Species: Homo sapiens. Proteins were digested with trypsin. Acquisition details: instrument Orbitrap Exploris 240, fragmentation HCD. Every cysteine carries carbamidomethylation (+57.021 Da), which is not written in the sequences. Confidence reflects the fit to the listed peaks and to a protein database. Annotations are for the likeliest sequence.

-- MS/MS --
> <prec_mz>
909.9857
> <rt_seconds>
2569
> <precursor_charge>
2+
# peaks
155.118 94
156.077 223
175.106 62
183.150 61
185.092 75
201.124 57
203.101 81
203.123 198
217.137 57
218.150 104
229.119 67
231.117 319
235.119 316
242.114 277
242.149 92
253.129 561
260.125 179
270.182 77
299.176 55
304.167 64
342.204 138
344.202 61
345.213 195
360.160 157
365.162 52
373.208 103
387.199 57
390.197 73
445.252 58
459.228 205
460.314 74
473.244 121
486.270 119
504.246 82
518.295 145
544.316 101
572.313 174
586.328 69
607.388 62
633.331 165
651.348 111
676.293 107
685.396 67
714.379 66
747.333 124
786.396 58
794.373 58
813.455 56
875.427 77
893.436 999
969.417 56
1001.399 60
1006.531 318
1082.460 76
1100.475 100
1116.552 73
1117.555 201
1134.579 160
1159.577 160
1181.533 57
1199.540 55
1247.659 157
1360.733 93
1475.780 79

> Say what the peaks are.
218.150 y2 +AK; 390.197 y4 +GD; 518.295 y5 +K; 893.436 y8 +PYD; 1006.531 y9 +I; 1134.579 y10 +Q; 1247.659 y11 +L; 1475.780 y13 +DL; 231.117 b2 +VM; 344.202 b3 +L; 459.228 b4 +D; 572.313 b5 +L; 685.396 b6 +L; 813.455 b7 +Q; 201.124 y2-NH3; 875.427 y8-H2O; 1117.555 y10-NH3; 203.123 a2; 544.316 a5; 229.119 internal LD; 242.149 internal LQ; 342.204 internal LDL; 360.160 internal MLD; 473.244 internal MLDL; 504.246 internal PYDK; 676.293 internal PYDKGD

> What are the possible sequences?
1. VMLDLLQIPYDKGDAK 99%

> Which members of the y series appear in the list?
y2, y4, y5, y8, y9, y10, y11 and y13.

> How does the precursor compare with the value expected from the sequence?
The theoretical m/z is 909.9871, which gives an error of -1.6 ppm.

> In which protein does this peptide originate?
Inositol 1,4,5-trisphosphate-gated calcium channel ITPR3 (ITPR3, Q14573), residues 1205 to 1220.

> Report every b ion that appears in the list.
b2, b3, b4, b5, b6 and b7.